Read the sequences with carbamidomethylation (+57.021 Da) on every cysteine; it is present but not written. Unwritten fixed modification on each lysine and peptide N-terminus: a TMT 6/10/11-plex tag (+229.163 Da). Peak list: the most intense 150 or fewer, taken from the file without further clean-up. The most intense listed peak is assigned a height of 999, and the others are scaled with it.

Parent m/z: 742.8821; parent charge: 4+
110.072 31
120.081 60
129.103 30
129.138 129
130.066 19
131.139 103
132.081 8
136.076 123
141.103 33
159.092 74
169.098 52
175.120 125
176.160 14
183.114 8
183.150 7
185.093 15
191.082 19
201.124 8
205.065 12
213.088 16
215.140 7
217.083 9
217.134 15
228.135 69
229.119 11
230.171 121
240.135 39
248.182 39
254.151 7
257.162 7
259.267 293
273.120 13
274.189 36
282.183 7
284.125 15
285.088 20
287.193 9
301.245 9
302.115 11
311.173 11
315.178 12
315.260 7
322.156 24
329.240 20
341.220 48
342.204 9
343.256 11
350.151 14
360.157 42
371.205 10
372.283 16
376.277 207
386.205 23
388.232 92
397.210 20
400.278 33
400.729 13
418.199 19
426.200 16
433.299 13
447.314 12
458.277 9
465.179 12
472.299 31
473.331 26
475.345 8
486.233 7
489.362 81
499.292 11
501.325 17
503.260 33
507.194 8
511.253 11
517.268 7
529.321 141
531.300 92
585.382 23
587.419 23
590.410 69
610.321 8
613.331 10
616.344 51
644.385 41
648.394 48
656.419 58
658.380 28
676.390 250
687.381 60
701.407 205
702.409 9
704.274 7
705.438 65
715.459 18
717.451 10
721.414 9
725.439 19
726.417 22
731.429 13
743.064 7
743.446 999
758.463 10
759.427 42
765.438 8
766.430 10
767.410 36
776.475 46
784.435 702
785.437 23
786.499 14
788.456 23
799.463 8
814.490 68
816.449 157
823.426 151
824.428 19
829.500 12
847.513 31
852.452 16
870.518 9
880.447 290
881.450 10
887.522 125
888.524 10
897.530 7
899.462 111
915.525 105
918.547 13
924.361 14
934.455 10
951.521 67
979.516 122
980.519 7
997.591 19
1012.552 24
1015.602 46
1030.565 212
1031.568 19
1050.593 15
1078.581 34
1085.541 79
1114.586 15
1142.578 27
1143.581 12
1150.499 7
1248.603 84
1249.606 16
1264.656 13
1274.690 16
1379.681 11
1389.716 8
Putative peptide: VSDLGITDPFDMGSAM(+15.99)APAAADTIK
P(correct): 50%
Next best: VSDLGITDPFDM(+15.99)GSAMAPAAADTIK 50%
The site of the modification is ambiguous.
Protein match: Stage V sporulation protein AD (spoVAD, P40869)
Location: 190-214
Taxon: Bacillus subtilis
Measured neutral mass: 2967.499 Da
Peak labels under the best match:
ion	m/z
y1	376.277
y2	489.362
y3	590.410
y4	705.438
y5	776.475
y6	847.513
y7	918.547
y8	1015.602
b1	329.240
b3	531.300
b4	644.385
b5	701.407
b6	814.490
b8	1030.565
b10	1274.690
b11	1389.716
y3-NH3++	287.193
y5-H2O	758.463
y6-H2O	829.500
y8-H2O	997.591
b7-H2O	897.530
b8-H2O	1012.552
a1	301.245
a6	786.499
int(APA)	240.135
int(APAA)	311.173
int(DPF)	360.157
int(PAAAD)	426.200
imm F	120.081
tag ion	230.171
reporter	129.138
reporter	131.139
b5 isotope	702.409
b8 isotope	1031.568

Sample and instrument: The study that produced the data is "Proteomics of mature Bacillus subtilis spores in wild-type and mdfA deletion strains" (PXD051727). organism=Bacillus subtilis PY79. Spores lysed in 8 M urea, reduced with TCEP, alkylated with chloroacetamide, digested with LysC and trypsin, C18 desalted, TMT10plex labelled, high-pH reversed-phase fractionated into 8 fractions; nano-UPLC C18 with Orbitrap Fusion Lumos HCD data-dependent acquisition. Conditions of this sample: strain: PY79; material: mature spores; extract: high pH reversed-phase peptide fraction; fraction: 4. The protein sample was treated with trypsin for digestion.